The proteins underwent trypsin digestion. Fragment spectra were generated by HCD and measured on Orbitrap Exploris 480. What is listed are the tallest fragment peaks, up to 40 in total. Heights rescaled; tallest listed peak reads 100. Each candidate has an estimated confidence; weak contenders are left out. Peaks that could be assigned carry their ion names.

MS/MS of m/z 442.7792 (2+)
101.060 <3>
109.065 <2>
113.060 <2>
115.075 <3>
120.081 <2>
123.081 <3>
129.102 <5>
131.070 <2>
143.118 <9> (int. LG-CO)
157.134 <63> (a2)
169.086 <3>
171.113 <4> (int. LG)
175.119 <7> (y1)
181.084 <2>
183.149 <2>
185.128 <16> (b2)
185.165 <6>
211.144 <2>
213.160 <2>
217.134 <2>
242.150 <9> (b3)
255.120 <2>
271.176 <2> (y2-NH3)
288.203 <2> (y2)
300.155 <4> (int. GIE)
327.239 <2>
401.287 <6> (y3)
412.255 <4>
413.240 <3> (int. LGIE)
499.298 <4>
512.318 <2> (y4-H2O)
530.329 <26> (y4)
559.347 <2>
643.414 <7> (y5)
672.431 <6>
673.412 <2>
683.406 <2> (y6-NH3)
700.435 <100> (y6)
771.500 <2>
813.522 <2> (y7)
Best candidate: ALGIELLR
Assignment confidence: 90%
PTMs: none
Formula: C40H73N11O11
Calculated mass: 883.5491 Da
Cleavages seen: 7 of 7
Precursor neutral mass: 883.544 Da